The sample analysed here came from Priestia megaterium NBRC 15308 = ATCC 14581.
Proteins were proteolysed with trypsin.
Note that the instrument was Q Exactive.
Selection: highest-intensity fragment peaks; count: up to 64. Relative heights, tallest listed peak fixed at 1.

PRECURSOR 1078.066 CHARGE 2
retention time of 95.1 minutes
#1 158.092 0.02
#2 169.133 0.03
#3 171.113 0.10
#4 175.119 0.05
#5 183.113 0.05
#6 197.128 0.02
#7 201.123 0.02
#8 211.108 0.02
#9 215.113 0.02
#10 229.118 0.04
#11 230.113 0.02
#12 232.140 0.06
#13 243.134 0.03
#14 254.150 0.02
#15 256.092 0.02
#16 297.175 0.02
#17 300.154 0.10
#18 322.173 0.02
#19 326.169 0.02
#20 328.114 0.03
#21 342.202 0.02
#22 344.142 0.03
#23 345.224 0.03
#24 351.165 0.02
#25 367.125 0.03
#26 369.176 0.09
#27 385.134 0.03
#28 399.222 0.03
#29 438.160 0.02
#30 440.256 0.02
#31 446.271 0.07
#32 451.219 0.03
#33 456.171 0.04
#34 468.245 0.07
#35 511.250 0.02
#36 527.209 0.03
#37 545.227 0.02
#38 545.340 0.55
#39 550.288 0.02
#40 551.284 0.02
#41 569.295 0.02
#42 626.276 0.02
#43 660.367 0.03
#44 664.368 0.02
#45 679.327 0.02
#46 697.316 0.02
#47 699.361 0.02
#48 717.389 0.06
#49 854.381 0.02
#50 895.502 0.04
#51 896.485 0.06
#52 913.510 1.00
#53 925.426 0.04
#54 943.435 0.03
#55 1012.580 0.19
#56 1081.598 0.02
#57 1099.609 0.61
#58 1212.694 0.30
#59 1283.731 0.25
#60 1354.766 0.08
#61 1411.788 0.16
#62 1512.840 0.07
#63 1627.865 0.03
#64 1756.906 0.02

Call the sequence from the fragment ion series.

Precursor m/z 1078.066 at 2+ works out to 2154.117 Da neutral mass.

y series (read from the C-terminus; start 19.018, water plus a proton):
y1 175.119: +156.101 = R
y2 232.140: +57.021 = G
y3 345.224: +113.084 = L/I
y4 446.271: +101.047 = T
y5 545.340: +99.069 = V
y6 660.367: +115.027 = D
y7 717.389: +57.022 = G
y9 913.510: +196.121 = tentatively P + V, order unknown
y10 1012.580: +99.070 = V
y11 1099.609: +87.029 = S
y12 1212.694: +113.085 = L/I
y13 1283.731: +71.037 = A
y14 1354.766: +71.035 = A
y15 1411.788: +57.022 = G
y16 1512.840: +101.052 = T
y17 1627.865: +115.025 = D
y18 1756.906: +129.041 = E
Gap between the last y ion and the whole peptide (MH+): 398.22 = residues left unassigned

b series (read from the N-terminus; start 1.007, a proton):
b2 171.113: +170.106 = tentatively A + V, or G + L/I, order unknown
b3 300.154: +129.041 = E
b4 399.222: +99.068 = V
b ion 943.435: +544.213 = residues left unassigned

These singly charged ions give only part of the sequence: [170.106]EVEDTGAALSV[196.121]GDVTLGR. L stands for leucine or isoleucine, which have the same mass.

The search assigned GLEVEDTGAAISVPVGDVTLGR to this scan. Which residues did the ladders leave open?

170.106 Da is GL, whose residues add up to 170.106.
196.121 Da is PV, whose residues add up to 196.121.
Whole peptide: calculated 2154.117 Da, measured 2154.117.

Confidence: secure
Fragment matches: 913.510 = y(9); 1099.609 = y(11); 545.340 = y(5); 1212.694 = y(12); 1283.731 = y(13); 1012.580 = y(10); 1411.788 = y(15); 171.113 = b(2); 300.154 = b(3); 369.176 = int PVGD; 1354.766 = y(14); 468.245 = int PVGDV; 446.271 = y(4); 1512.840 = y(16); 717.389 = y(7); 896.485 = y(9)-NH3; 232.140 = y(2); 175.119 = y(1); 183.113 = int IS-H2O; 895.502 = y(9)-H2O; 229.118 = int EV; 925.426 = b(10)-H2O; 399.222 = b(4); 345.224 = y(3); 943.435 = b(10); 169.133 = int VP-CO; 1627.865 = y(17); 243.134 = int LE; 660.367 = y(6); 1081.598 = y(11)-H2O; 201.123 = int IS; 854.381 = b(9)-H2O; 1756.906 = y(18); 211.108 = int EV-H2O; 158.092 = y(1)-NH3; 197.128 = int VP; 230.113 = int TGA; 342.202 = int LEV; 254.150 = int PVG; 215.113 = y(2)-NH3; 569.295 = int PVGDVT